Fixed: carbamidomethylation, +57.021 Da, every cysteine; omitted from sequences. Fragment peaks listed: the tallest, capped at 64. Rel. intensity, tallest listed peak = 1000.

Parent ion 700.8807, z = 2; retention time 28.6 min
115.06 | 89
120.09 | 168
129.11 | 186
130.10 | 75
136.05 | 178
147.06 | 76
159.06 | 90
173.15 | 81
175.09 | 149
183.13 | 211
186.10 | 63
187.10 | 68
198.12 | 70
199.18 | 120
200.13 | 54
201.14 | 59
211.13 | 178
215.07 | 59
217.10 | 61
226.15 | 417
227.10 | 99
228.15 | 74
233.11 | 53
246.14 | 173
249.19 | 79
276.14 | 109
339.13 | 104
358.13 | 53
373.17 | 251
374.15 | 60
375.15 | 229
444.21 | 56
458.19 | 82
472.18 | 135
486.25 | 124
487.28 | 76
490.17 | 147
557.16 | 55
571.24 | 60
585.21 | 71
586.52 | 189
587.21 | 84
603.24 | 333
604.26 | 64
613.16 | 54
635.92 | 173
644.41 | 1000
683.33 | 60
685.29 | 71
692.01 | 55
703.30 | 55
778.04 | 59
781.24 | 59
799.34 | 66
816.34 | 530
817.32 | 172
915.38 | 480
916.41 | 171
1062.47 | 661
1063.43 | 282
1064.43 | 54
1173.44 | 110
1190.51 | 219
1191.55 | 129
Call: LPQFVNVLDEAR 99%
Precursor error: +0.6 ppm | Cleavages seen: 10 of 11 | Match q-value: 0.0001 | Measured neutral mass: 1399.747 Da
Peaks accounted for: 175.09 is y1, 246.14 is y2, 375.15 is y3, 490.17 is y4, 603.24 is y5, 816.34 is y7, 915.38 is y8, 1062.47 is y9, 1190.51 is y10, 644.41 is y11^2, 211.13 is b2, 339.13 is b3, 486.25 is b4, 358.13 is y3-NH3, 472.18 is y4-H2O, 685.29 is y6-NH3, 799.34 is y7-NH3, 183.13 is a2, 458.19 is a4 or y8^2, 692.01 is precursor-H2O^2, 120.09 is imm F, 604.26 is y5 13C, 817.32 is y7 13C, 916.41 is y8 13C, 1063.43 is y9 13C, 1191.55 is y10 13C

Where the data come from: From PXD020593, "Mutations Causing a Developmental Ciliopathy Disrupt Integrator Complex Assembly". Species in the dataset: Drosophila melanogaster and Homo sapiens. Experimental condition: strain: S2. Digestion was done with trypsin. Data were collected on Orbitrap Fusion. MS2 resolution: low (0.5 m/z tolerance).